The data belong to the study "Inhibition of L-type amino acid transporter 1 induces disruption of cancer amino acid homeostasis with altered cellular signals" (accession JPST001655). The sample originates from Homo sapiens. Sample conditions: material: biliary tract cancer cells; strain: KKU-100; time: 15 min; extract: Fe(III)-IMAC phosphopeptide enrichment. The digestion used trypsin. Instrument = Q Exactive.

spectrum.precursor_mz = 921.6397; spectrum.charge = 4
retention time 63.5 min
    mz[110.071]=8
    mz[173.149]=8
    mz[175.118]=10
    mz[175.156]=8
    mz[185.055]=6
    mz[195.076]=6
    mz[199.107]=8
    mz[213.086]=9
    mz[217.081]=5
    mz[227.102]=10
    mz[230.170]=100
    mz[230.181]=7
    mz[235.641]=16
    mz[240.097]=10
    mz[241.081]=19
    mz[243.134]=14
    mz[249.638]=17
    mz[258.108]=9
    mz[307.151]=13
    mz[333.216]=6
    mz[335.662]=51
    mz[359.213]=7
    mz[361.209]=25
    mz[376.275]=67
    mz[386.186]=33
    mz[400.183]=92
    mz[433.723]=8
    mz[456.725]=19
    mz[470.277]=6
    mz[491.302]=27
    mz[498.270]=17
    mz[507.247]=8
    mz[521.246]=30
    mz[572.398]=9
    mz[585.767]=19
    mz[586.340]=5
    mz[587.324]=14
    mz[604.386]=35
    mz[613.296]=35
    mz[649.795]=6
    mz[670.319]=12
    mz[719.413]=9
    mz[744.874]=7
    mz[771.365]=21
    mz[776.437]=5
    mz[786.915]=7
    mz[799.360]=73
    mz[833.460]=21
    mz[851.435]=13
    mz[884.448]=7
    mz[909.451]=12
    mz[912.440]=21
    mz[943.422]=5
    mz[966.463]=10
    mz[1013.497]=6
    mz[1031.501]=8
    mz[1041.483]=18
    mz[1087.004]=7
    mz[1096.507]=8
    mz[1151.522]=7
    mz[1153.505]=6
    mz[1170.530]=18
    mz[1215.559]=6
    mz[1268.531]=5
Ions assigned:
376.275: y1
491.302: y2
604.386: y3
719.413: y4
776.437: y5
833.460: y6
361.209: b1
498.270: b2
249.638: b2++
613.296: b3
307.151: b3++
670.319: b4
335.662: b4++
799.360: b5
400.183: b5++
912.440: b6
456.725: b6++
1041.483: b7
521.246: b7++
1170.530: b8
585.767: b8++
649.795: b9++
333.216: a1
470.277: a2
771.365: a5
884.448: a6
1013.497: a7
240.097: internal EQ-H2O
243.134: internal EL
258.108: internal EQ
110.071: immonium H
230.170: tag ion
Shortlist:
1) [TMT6plex]-MHDGELEEQEEDDEK[TMT6plex]S[Phospho]DS[Phospho]EGGDLDK[TMT6plex], 0.99
Modified residues: a TMT 6/10/11-plex tag on the N-terminus, a TMT 6/10/11-plex tag on K15, phosphorylation on S16, phosphorylation on S18 and a TMT 6/10/11-plex tag on K25
Formula: C135[13C]12H232N33[15N]3O67P2S
Matched intensity: 73%
Cleavages seen: 15 of 24
Order taken from the database: E10-E19